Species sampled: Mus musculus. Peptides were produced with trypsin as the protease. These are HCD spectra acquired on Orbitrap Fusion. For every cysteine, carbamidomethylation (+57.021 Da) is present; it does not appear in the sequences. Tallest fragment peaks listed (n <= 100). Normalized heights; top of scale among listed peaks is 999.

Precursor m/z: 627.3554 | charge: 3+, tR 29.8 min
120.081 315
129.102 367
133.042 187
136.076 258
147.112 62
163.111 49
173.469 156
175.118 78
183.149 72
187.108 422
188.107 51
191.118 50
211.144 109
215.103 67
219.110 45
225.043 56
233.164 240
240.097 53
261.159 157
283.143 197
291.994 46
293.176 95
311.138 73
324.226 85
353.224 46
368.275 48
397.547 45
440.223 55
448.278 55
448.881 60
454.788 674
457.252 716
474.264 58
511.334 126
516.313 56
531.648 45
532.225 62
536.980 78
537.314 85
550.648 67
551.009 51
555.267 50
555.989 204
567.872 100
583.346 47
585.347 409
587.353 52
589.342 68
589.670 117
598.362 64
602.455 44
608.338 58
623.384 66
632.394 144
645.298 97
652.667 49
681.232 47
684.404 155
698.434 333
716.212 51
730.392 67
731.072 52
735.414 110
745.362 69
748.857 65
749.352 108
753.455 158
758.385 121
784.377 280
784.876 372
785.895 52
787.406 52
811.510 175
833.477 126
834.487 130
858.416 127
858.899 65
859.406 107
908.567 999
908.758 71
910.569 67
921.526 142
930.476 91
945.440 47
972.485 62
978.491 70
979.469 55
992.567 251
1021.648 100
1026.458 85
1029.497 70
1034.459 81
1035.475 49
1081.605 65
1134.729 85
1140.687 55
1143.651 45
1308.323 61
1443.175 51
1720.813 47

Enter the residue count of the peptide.
Number of residues: 15.

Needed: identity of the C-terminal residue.
That is arginine (R).

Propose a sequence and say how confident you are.
DVCK[+114.0429]ELLPLIKPQGR, good, 90%

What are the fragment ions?
ion	m/z
C(cam) immonium	133.042
y1	175.118
int(LP-28)	183.149
a2	187.108
int(LP)	211.144
b2	215.103
int(PQG)	283.143
y5^2+	293.176
int(LLP)	324.226
y4-17	440.223
y8^2+	454.788
y4	457.252
y9^2+	511.334
y13^3+	555.989
y10^2+	567.872
y5	585.347
y11-18^2+	623.384
y11^2+	632.394
int(CK[+114.0429]EL)	645.298
y6	698.434
y12^2+	753.455
y7	811.510
y13^2+	833.477
b6	859.406
y8	908.567
b7	972.485
y9	1021.648
y10	1134.729